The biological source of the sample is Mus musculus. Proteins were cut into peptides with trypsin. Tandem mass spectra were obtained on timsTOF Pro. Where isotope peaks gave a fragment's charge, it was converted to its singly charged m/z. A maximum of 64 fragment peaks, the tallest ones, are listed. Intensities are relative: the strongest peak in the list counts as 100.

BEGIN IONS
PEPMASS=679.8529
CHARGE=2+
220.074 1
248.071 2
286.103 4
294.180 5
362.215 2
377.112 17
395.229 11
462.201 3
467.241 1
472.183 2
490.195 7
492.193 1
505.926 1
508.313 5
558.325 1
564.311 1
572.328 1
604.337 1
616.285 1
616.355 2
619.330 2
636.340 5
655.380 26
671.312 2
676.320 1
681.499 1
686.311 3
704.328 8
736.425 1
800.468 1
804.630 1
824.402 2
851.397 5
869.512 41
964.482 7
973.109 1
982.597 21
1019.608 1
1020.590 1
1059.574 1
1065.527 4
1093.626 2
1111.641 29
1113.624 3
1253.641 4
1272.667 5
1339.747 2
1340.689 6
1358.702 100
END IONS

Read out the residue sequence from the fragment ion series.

The precursor at m/z 679.8529 with charge 2+ has a neutral mass of 1357.691 Da.

In the y series, reading runs from the C-terminus and begins at water plus a proton (19.018):
y2 294.180: +275.162 = a gap that could be F + K
y3 395.229: +101.049 = T
y4 508.313: +113.084 = L/I
y5 655.380: +147.067 = F
y? 869.512: +214.132 = a gap that could be L/I + T
y? 982.597: +113.085 = L/I
y? 1111.641: +129.044 = E
What is left from the last y ion to MH+: 247.06 = a gap that could be C(+57.02) + S

b ladder as read from the N-terminus, with a proton (1.007) as the base:
b2 248.071: +247.064 = a gap that could be C(+57.02) + S
b3 377.112: +129.041 = E
b4 490.195: +113.083 = L/I
b? 704.328: +214.133 = a gap that could be L/I + T
b? 851.397: +147.069 = F
b? 964.482: +113.085 = L/I
b? 1065.527: +101.045 = T
Step from the final b ion to the whole peptide (MH+ - H2O): 275.16 = a gap that could be F + K

Putting the steps together: <gap 247.064>EL<gap 214.133>FLT<gap 275.162>. This is not a full sequence. Any L could be I.

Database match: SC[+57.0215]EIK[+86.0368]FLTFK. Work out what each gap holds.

Gap 247.064 -> SC[+57.0215] (247.063)
Gap 214.133 -> K[+86.0368] (214.132)
Gap 275.162 -> FK (275.163)
The whole peptide comes to 1357.695 Da, against 1357.691 measured.

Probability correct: 90%
Ion assignments: 220.07 a2, 248.07 b2, 294.18 y2, 377.11 b3, 395.23 y3, 462.20 a4, 472.18 b4-18, 490.20 b4, 508.31 y4, 604.34 internal EIK[+86.0368]F, 636.34 y9^2+, 655.38 y5, 686.31 b5-18, 704.33 b5, 851.40 b6, 869.51 y6, 964.48 b7, 982.60 y7, 1065.53 b8, 1093.63 y8-18, 1111.64 y8, 1358.70 parent